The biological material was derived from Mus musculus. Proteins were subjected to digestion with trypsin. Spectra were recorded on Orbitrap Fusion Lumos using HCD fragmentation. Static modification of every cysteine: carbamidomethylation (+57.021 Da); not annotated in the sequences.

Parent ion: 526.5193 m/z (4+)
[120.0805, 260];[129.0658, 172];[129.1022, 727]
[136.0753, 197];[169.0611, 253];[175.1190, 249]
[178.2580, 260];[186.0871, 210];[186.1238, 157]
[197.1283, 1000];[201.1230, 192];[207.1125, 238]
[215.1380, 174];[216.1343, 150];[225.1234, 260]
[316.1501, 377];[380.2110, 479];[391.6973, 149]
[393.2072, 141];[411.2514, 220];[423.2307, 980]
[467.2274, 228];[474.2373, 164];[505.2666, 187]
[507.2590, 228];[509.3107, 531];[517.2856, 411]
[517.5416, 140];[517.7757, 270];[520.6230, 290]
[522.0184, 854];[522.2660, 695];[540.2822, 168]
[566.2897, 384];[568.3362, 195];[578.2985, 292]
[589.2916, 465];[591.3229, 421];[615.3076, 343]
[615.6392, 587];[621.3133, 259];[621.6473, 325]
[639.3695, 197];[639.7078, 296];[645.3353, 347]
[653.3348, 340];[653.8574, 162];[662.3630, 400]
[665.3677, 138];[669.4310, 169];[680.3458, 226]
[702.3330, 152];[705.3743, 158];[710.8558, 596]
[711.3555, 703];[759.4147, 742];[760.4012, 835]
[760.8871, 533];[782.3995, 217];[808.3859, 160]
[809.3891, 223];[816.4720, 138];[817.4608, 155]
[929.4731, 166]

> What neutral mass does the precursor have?
Take the m/z, subtract 1.00728, multiply what remains by 4, and you get 2102.048 Da.

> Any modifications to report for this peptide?
No, none.

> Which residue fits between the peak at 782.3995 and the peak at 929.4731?
A residue mass of 147.0684, that of phenylalanine (F), matches the observed gap of 147.0736.

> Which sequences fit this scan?
QIENVVDKTFFHQENVR - secure

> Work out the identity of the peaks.
immonium F (120.08), y1+ (175.12), b2-NH3+ (225.12), y6++ (391.70), b4-H2O+ (467.23), y11+++ (474.24), b9-H2O++ (505.27), y12+++ (507.26), precursor-H2O++++ (522.02), precursor-NH3++++ (522.27), y13+++ (540.28), b5-H2O+ (566.29), y14+++ (578.30), y9++ (589.29), y15+++ (621.31), y15+++ isotope (621.65), y5+ (645.34), y10++ (653.33), b6-H2O+ (665.37), y11-NH3++ (702.33), y11++ (710.86), y11++ isotope (711.36), y12++ (760.40), y6+ (782.40), y7+ (929.47)

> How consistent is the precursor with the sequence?
From the calculated m/z, 526.5209, an error of -3.0 ppm follows.

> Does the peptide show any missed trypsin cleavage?
1 skipped, after K8.

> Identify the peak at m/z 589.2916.
The peak at m/z 589.2916 is y9++: the last 9 residues (TFFHQENVR), charge 2+.